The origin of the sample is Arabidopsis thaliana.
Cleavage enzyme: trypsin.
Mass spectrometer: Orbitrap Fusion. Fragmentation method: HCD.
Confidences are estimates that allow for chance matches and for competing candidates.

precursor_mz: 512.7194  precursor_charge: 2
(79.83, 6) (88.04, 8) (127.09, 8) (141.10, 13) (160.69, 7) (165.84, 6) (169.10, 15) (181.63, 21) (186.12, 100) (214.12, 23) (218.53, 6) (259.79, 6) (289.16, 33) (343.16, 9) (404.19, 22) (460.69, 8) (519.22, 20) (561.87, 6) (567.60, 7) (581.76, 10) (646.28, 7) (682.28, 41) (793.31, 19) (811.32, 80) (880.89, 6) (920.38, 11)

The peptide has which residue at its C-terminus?
Arginine [R].

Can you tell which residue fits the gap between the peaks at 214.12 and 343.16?
Measured gap 129.04 versus residue mass 129.04: a match to glutamate (E).

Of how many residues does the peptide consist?
9 residues long.

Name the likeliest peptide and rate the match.
1. NVEYDDGGR 0.99

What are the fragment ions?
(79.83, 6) [?] (88.04, 8) [immonium D] (127.09, 8) [?] (141.10, 13) [?] (160.69, 7) [?] (165.84, 6) [?] (169.10, 15) [?] (181.63, 21) [?] (186.12, 100) [a(2)] (214.12, 23) [b(2)] (218.53, 6) [?] (259.79, 6) [?] (289.16, 33) [y(3)] (343.16, 9) [b(3)] (404.19, 22) [y(4)] (460.69, 8) [?] (519.22, 20) [y(5)] (561.87, 6) [?] (567.60, 7) [?] (581.76, 10) [?] (646.28, 7) [?] (682.28, 41) [y(6)] (793.31, 19) [b(7)] (811.32, 80) [y(7)] (880.89, 6) [?] (920.38, 11) [?]

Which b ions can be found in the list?
b2, b3 and b7.

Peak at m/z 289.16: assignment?
The signal at m/z 289.16 corresponds to y(3), namely the last 3 residues (GGR), charge 1+.

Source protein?
(thale cress) hypothetical protein (AT9943_LOCUS1748, A0A7G2DUN1), residues 123 to 131 (not unique: other genes encoding it, 6).

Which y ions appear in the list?
y3, y4, y5, y6 and y7.